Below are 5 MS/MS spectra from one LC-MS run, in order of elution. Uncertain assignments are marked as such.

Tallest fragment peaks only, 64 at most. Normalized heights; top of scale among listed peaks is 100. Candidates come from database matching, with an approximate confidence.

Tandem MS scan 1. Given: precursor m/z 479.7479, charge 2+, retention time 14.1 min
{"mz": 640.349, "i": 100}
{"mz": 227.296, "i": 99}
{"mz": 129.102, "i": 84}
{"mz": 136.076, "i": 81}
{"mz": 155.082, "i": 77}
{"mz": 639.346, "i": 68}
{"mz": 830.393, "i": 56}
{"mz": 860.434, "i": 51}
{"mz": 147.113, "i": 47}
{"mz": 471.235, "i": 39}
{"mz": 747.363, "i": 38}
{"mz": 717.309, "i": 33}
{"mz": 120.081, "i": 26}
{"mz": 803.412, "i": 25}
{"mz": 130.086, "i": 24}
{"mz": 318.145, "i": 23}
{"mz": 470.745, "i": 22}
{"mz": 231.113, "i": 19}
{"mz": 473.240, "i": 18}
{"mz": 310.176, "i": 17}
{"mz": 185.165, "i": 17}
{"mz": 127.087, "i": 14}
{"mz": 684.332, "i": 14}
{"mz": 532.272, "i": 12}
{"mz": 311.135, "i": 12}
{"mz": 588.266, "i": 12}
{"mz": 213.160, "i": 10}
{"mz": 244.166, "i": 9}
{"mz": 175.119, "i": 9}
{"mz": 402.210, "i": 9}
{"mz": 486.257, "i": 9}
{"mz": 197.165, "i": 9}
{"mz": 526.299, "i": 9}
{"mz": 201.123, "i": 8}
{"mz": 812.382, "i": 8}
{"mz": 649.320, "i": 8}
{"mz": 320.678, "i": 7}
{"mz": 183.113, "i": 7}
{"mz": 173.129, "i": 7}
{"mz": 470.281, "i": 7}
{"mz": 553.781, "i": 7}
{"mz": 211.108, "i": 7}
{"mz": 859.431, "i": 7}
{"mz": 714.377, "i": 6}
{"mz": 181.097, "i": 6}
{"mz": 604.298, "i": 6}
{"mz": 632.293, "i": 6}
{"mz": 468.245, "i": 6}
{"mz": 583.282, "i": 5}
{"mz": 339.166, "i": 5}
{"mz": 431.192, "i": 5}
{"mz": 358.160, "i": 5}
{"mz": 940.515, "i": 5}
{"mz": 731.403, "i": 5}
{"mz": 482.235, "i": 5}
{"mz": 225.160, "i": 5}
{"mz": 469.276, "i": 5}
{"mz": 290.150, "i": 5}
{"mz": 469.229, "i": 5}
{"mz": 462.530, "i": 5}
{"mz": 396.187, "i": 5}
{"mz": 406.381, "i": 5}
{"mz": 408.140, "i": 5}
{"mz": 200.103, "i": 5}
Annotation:
- y1-H2O, 129.102
- y1-NH3, 130.086
- imm Y, 136.076
- y1, 147.113
- b2-NH3, 225.160
- y2, 310.176
- internal-LED, 358.160
- internal-EDY, 408.140
- b4-H2O, 468.245
- b4-NH3, 469.229
- precursor-H2O^2, 470.745
- precursor-NH3^2, 471.235
- y3, 473.240
- b4, 486.257
- y4, 588.266
- b5-NH3, 632.293
- b5, 649.320
- y5, 717.309
- b6, 812.382
- y6, 830.393
Ranking:
- KLEDYYK	99%
Modifications: none; Calculated monoisotopic mass: 957.4807 Da; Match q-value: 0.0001; Organism: Homo sapiens; Measured neutral mass: 957.481 Da

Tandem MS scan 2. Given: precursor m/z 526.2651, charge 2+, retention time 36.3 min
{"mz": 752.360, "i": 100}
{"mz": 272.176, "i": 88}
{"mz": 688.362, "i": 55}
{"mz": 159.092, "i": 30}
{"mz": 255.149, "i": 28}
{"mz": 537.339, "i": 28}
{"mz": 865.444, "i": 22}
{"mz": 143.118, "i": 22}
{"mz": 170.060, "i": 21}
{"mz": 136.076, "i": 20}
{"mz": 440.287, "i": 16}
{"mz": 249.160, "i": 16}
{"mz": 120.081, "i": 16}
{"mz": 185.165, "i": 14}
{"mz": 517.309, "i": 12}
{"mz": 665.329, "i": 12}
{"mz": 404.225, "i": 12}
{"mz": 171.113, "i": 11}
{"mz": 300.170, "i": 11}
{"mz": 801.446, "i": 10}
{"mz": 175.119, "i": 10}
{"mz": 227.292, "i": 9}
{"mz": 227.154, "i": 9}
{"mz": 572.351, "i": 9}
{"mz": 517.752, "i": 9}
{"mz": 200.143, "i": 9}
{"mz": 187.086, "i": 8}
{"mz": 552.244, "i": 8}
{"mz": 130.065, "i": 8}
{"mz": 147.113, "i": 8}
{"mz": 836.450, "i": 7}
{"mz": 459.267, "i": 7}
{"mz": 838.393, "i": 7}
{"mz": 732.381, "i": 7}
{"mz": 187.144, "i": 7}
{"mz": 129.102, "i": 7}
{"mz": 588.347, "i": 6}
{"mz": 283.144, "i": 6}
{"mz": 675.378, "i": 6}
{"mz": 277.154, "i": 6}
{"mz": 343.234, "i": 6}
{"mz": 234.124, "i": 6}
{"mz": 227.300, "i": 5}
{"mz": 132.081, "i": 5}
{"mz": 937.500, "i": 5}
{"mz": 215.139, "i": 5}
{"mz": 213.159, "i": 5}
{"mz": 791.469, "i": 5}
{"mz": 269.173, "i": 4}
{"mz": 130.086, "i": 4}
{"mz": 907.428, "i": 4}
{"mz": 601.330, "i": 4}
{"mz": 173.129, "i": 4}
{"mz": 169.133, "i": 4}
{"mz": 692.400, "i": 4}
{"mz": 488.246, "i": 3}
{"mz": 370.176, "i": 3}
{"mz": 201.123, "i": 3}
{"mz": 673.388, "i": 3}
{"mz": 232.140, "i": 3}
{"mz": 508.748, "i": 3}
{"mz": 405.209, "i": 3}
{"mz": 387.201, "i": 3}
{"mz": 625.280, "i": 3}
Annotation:
- imm W, 159.092
- y1, 175.119
- a2, 272.176
- b2, 300.170
- b3, 387.201
- y3, 405.209
- y4-CH4SO, 488.246
- precursor-NH3^2, 517.752
- y4, 552.244
- y5-CH4SO, 601.330
- y5, 665.329
- y6-CH4SO, 688.362
- y6, 752.360
- y7-CH4SO, 801.446
- y7, 865.444
Ranking:
- WISIM[Oxidation]TER	99%
Modifications: oxidation on M5; Calculated monoisotopic mass: 1050.5168 Da; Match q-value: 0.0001; Measured neutral mass: 1050.516 Da

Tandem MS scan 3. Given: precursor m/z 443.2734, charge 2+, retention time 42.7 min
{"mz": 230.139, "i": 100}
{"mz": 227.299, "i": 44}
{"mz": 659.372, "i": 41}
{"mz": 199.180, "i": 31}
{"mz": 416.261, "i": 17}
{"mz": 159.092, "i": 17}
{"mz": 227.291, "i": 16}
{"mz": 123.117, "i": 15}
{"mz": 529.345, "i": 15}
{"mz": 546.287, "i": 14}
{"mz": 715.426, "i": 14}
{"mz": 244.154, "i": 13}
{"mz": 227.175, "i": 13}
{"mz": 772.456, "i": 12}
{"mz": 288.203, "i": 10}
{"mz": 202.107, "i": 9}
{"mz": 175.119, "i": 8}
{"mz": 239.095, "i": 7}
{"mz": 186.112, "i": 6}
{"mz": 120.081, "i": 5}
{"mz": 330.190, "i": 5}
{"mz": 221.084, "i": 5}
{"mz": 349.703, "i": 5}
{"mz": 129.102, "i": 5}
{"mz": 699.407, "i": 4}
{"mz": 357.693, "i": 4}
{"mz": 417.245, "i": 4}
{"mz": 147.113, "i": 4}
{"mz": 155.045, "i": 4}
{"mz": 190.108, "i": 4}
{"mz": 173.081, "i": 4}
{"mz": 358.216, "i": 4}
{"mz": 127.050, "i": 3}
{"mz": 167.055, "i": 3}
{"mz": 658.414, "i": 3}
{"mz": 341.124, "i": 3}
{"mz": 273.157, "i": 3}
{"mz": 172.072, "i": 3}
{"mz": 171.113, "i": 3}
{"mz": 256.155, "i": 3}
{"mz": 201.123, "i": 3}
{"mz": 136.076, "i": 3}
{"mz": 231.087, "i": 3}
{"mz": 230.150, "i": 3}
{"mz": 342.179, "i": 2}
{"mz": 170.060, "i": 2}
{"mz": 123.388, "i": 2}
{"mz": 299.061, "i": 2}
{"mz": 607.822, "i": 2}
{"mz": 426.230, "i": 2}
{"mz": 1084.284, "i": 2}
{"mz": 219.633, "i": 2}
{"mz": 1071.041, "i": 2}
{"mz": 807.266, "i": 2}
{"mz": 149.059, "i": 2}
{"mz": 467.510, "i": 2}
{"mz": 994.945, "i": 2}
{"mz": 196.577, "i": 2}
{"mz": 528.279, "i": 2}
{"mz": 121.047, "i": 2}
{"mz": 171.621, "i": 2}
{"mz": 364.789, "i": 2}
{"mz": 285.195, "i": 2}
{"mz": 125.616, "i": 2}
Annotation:
- y1, 175.119
- a2, 199.180
- b2, 227.175
- y2, 288.203
- y5^2, 330.190
- y3, 417.245
- y4-H2O, 528.279
- y4, 546.287
- y5, 659.372
- y6, 772.456
Ranking:
- ILIEELR	90%
Modifications: none; Calculated monoisotopic mass: 884.5331 Da; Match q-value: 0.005; Measured neutral mass: 884.532 Da

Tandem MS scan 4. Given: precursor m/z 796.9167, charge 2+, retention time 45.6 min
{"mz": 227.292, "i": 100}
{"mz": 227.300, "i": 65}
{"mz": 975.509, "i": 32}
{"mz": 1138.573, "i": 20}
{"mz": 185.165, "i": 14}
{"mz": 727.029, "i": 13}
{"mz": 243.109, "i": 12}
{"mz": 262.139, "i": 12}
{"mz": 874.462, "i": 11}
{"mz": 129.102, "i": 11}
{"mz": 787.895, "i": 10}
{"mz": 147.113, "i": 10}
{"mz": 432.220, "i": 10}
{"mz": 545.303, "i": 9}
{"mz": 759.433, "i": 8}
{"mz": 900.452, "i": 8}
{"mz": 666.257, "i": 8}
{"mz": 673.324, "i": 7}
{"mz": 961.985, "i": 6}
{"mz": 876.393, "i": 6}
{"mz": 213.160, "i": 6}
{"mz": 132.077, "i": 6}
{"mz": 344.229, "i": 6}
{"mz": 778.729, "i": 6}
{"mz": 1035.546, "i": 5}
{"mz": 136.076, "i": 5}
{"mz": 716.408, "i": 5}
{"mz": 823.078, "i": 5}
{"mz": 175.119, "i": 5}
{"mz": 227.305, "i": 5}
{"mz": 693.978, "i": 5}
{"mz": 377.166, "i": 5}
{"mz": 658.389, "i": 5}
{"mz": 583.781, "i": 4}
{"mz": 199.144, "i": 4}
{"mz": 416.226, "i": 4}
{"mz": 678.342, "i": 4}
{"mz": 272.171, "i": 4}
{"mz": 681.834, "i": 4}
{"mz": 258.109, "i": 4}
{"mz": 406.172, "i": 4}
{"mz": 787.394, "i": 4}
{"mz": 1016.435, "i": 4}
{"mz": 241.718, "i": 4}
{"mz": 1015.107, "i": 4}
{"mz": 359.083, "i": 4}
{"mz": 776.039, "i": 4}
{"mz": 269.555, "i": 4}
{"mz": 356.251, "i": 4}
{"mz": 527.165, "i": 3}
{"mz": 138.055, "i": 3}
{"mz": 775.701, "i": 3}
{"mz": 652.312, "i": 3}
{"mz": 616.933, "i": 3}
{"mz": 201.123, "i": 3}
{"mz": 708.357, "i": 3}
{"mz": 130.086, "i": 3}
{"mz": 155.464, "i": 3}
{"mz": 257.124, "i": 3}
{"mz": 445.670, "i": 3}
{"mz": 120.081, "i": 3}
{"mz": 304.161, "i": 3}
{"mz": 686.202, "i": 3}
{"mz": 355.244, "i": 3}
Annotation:
- imm Y, 136.076
- y1, 175.119
- a2, 185.165
- b2, 213.160
- y2, 304.161
- internal-NQY, 406.172
- y3, 432.220
- y4, 545.303
- y5, 658.389
- y11-H2O^2, 681.834
- y6, 759.433
- y7, 874.462
- y8, 975.509
- y9, 1138.573
Ranking:
- VLNQYTDTIIQER	99%
Modifications: none; Calculated monoisotopic mass: 1591.8206 Da; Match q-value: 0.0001; Organism: Homo sapiens; Measured neutral mass: 1591.819 Da

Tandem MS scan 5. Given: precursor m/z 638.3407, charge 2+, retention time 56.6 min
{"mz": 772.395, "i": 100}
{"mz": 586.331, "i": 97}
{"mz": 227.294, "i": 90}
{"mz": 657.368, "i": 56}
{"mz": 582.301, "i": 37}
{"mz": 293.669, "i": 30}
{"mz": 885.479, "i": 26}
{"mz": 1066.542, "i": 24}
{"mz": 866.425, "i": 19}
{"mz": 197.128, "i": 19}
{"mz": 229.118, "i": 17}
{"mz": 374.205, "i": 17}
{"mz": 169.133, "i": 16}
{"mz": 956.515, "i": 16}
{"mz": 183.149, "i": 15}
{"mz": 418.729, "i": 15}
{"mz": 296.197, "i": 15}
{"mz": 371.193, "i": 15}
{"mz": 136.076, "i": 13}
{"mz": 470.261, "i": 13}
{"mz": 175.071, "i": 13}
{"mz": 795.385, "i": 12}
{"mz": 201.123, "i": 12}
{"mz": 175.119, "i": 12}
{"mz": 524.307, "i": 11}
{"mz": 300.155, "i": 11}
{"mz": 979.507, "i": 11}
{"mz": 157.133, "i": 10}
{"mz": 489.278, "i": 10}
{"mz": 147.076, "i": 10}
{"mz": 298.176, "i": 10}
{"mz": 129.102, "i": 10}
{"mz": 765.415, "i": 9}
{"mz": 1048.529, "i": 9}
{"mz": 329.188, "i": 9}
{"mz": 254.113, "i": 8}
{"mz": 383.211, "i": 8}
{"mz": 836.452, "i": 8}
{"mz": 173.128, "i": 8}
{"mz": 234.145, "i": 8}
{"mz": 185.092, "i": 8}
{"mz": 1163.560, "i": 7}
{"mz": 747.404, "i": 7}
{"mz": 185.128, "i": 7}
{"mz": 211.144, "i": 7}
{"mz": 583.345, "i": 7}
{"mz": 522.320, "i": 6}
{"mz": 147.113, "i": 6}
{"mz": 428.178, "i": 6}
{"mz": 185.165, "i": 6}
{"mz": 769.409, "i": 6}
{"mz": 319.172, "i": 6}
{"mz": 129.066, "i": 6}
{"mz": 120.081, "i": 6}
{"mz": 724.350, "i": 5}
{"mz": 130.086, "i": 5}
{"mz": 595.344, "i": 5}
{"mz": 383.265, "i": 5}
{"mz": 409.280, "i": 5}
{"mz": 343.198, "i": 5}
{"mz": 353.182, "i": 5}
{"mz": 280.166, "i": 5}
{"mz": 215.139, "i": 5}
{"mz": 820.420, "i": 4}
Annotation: nothing assigned
Ranking: no reliable match
Measured neutral mass: 1274.667 Da
Some peaks fit a peptide that may have been co-isolated: SSPVVIDASTAIDAPSNLR [z=3] - b2 175.071, y1 175.119, b4 371.193, b5 470.261, y4 489.278, b6 583.345, y5 586.331, y6 657.368, b8 769.409, y7 772.395, y8 885.479, y9 956.515

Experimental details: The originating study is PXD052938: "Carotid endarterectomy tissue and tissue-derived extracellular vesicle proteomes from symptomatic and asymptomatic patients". Source organism: Homo sapiens. Digestion of the proteins employed trypsin. Data were collected with HCD fragmentation on Orbitrap Exploris 480.